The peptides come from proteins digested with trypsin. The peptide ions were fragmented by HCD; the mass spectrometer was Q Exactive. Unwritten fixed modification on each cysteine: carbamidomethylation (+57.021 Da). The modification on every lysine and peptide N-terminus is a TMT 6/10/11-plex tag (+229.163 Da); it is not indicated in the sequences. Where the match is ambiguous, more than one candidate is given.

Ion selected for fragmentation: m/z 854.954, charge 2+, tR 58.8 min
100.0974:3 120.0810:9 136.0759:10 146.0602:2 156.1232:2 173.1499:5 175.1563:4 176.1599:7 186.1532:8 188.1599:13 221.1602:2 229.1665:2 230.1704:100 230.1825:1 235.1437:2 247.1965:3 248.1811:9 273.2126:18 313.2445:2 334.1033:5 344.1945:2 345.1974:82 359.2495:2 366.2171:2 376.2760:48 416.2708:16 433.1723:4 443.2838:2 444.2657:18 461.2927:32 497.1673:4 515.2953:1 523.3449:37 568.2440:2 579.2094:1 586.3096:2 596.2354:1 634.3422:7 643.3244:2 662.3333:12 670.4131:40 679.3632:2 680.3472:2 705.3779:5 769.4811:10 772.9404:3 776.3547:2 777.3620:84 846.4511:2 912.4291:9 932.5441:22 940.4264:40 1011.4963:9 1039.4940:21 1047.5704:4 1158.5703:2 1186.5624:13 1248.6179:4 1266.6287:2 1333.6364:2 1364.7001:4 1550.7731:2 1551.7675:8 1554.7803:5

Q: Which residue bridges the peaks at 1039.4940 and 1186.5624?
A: Taking the difference yields 147.0684, in agreement with phenylalanine (F), residue mass 147.0684.

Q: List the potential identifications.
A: DVW(diox)DYVFFK, probable, 90%

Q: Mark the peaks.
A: 376.2760 y_1 +K, 523.3449 y_2 +F, 670.4131 y_3 +F, 769.4811 y_4 +V, 932.5441 y_5 +Y, 1047.5704 y_6 +D, 1364.7001 y_8 +VW(diox), 345.1974 b_1 +D, 444.2657 b_2 +V, 662.3333 b_3 +W(diox), 777.3620 b_4 +D, 940.4264 b_5 +Y, 1039.4940 b_6 +V, 1186.5624 b_7 +F, 1333.6364 b_8 +F, 359.2495 y_1-NH3, 1248.6179 y_7-NH3, 416.2708 a_2, 634.3422 a_3, 912.4291 a_5, 1011.4963 a_6, 1158.5703 a_7, 334.1033 internal W(diox)D, 433.1723 internal VW(diox)D, 497.1673 internal W(diox)DY, 596.2354 internal VW(diox)DY, 120.0810 F immonium, 136.0759 Y immonium, 230.1704 cleaved tag

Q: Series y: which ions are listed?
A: y1, y2, y3, y4, y5, y6 and y8.

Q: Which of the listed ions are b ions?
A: b1, b2, b3, b4, b5, b6, b7 and b8.

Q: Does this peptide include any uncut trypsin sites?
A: Zero missed sites.

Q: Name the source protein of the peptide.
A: Leucine--tRNA ligase, cytoplasmic (Lars1, Q8BMJ2), residues 635 to 643.